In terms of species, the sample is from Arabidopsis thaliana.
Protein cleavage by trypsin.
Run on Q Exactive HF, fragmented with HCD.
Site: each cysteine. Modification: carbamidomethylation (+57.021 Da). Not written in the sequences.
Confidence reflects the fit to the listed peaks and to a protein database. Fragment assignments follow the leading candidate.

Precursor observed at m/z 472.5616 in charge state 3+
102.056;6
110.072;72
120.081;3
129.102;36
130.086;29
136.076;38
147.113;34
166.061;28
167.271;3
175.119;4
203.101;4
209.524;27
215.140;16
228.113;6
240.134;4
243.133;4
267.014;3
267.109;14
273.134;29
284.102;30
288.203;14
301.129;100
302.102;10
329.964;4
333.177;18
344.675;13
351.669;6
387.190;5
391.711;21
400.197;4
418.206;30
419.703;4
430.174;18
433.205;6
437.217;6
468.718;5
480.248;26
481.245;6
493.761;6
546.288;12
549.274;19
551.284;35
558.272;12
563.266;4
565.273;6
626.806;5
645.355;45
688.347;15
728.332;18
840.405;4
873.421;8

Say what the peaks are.
imm(E): 102.06
imm(H): 110.07
imm(F): 120.08
y1-H2O: 129.10
y1-NH3: 130.09
imm(Y): 136.08
y1: 147.11
internal EL-CO: 215.14
internal EL: 243.13
internal HE: 267.11
a2: 273.13
b2: 301.13
y3: 333.18
y6++: 344.68
y7-NH3++: 400.20
y11+++: 418.21
b3: 430.17
b7++: 433.21
y8++: 437.22
b8++: 468.72
y4: 480.25
y9++: 493.76
y10-H2O++: 549.27
y5: 551.28
y10++: 558.27
y11++: 626.81
y6: 688.35
b6: 728.33
y8: 873.42

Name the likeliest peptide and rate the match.
YHELGQHAFGEK
Assignment confidence: 99%